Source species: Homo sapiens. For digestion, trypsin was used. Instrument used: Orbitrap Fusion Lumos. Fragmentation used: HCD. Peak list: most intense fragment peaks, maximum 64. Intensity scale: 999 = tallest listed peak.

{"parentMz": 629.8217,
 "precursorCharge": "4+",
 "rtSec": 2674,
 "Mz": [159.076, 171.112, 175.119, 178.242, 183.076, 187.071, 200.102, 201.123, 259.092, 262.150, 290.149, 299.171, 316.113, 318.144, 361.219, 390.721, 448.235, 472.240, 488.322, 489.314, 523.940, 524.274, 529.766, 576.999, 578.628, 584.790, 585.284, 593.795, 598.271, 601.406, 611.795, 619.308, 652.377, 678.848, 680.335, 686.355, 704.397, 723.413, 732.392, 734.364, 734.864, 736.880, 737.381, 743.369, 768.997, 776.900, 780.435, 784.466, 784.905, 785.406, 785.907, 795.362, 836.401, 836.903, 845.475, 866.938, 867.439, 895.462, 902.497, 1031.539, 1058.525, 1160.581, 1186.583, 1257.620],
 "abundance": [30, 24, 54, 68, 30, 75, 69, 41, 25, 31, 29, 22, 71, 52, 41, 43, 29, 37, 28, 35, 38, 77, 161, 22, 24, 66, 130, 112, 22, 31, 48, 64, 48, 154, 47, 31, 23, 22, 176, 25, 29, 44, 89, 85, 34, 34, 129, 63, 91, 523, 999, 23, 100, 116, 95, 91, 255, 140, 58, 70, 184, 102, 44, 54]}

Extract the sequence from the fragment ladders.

The precursor appears at m/z 629.8217 with charge 4+; its neutral mass is 2515.258 Da.

y ions: C-terminus first, starting mass water plus a proton (19.018):
y1 175.119: +156.101 = R
y2 262.150: +87.031 = S
y3 361.219: +99.069 = V
y4 489.314: +128.095 = K
y5 652.377: +163.063 = Y
y6 723.413: +71.036 = A
y7 780.435: +57.022 = G
y8 895.462: +115.027 = D
y9 1058.525: +163.063 = Y
y10 1186.583: +128.058 = Q
y11 1257.620: +71.037 = A
Gap between the last y ion and the whole peptide (MH+): 1258.64 = a stretch of undetermined residues

b ions: N-terminus first, starting mass one proton (1.007):
b 472.240: +471.233 = a stretch of undetermined residues
b 619.308: +147.068 = F
b 732.392: +113.084 = L/I
b 845.475: +113.083 = L/I
b 902.497: +57.022 = G
b 1031.539: +129.042 = E
b 1160.581: +129.042 = E

The complement of y 1257.620 lies 99.07 from b 1160.581: V

These singly charged ions give only part of the sequence: [471.233 Da]FLLGEEVAQYDGAYKVSR. L = Leu or Ile.

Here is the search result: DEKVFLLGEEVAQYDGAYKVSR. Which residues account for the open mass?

471.233 = DEKV (calculated 471.233)
The whole peptide comes to 2515.259 Da, against 2515.258 measured.

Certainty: 0.99
Fragment ions: 159.08 GE-CO internal; 171.11 LG internal; 175.12 y1+; 187.07 GE internal; 200.10 AQ internal; 259.09 EE internal; 262.15 y2+; 299.17 VAQ internal; 316.11 GEE internal; 361.22 y3+; 390.72 y7++; 448.24 y8++; 472.24 b4+; 488.32 KVFL internal; 489.31 y4+; 529.77 y9++; 584.79 y10-H2O++; 585.28 y10-NH3++; 593.80 y10++; 619.31 b5+; 652.38 y5+; 678.85 y12++; 704.40 a6+; 723.41 y6+; 732.39 b6+; 734.36 y13-H2O++; 734.86 y13-H2O++ isotope; 743.37 y13++; 780.44 y7+; 836.40 y15++; 836.90 y15++ isotope; 845.48 b7+; 895.46 y8+; 902.50 b8+; 1031.54 b9+; 1058.53 y9+; 1160.58 b10+; 1186.58 y10+; 1257.62 y11+